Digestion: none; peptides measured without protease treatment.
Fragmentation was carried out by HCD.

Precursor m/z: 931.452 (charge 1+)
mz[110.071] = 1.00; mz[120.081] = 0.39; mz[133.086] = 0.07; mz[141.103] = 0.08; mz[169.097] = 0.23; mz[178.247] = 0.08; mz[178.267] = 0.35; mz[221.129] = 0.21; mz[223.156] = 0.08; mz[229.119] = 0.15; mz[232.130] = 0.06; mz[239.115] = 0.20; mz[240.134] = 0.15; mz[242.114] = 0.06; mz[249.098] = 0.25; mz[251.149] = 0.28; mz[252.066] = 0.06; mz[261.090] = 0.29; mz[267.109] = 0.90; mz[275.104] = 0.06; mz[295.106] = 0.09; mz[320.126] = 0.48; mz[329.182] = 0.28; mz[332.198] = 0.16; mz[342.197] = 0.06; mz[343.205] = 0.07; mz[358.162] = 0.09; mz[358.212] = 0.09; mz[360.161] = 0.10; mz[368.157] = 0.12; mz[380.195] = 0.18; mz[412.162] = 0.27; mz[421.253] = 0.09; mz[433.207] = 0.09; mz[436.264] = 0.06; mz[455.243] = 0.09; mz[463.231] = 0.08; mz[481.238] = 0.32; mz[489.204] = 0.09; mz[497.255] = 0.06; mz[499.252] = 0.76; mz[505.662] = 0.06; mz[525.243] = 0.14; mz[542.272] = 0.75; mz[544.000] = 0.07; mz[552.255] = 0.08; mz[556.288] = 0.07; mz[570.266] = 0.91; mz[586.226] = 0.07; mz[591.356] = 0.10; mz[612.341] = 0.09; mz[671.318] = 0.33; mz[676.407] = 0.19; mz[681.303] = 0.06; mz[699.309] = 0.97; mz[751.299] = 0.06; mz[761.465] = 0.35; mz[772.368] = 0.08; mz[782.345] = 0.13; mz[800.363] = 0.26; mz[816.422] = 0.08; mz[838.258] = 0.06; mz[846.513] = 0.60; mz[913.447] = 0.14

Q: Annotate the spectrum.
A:
  499.25 y4
  612.34 y5 +L
  816.42 y7 +GF
  320.13 b3 +DGF
  433.21 b4 +L
  570.27 b5 +H
  699.31 b6 +E
  800.36 b7 +T
  481.24 y4-H2O
  552.26 b5-H2O
  681.30 b6-H2O
  782.35 b7-H2O
  542.27 a5
  671.32 a6
  772.37 a7
  913.45 precursor-H2O
  223.16 internal-LH-CO
  239.12 internal-HE-CO
  249.10 internal-HE-H2O
  251.15 internal-LH
  267.11 internal-HE
  368.16 internal-HET
  380.20 internal-LHE
  455.24 internal-GFLH
  110.07 immonium H
  120.08 immonium F

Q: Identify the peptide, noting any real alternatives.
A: DGFLHETL
Confidence: 0.98

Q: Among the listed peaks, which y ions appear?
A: y4, y5 and y7.

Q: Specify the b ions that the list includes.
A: b3, b4, b5, b6 and b7.